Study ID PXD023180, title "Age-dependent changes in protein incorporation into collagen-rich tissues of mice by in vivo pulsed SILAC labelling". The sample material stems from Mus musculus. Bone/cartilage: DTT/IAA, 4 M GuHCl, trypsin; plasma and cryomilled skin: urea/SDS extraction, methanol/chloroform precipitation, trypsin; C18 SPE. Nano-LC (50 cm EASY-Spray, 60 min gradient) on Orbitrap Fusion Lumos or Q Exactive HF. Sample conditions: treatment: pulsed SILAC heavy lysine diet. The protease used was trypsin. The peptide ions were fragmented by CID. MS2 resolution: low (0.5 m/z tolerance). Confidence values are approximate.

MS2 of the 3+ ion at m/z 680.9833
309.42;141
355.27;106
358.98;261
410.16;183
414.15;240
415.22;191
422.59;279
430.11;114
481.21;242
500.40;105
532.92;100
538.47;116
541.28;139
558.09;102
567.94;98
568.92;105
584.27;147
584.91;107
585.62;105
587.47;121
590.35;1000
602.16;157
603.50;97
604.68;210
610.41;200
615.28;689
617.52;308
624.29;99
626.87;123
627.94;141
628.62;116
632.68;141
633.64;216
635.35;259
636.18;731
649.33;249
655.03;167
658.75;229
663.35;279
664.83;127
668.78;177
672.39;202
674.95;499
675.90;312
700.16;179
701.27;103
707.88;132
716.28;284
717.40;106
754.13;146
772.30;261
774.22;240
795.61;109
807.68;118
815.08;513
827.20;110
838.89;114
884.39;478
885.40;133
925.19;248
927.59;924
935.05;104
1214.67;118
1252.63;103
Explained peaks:
| m/z | ion |
|---|---|
| 590.35 | y19³⁺ or b13-H2O²⁺ |
| 674.95 | prec-H2O³⁺ |
| 884.39 | y19²⁺ |
| 716.28 | y7 |
| 663.35 | b15²⁺ |
| 772.30 | b9 |
| 635.35 | y13²⁺ |
| 481.21 | b6-H2O |
| 410.16 | b5-H2O |
| 627.94 | b14²⁺ |
| 807.68 | y17²⁺ |
| 717.40 | y7 13C |
| 603.50 | y6 |
Candidate: EGSPGAEGSPGRDGAP[+15.9949]GAKGDR
Confidence: 40%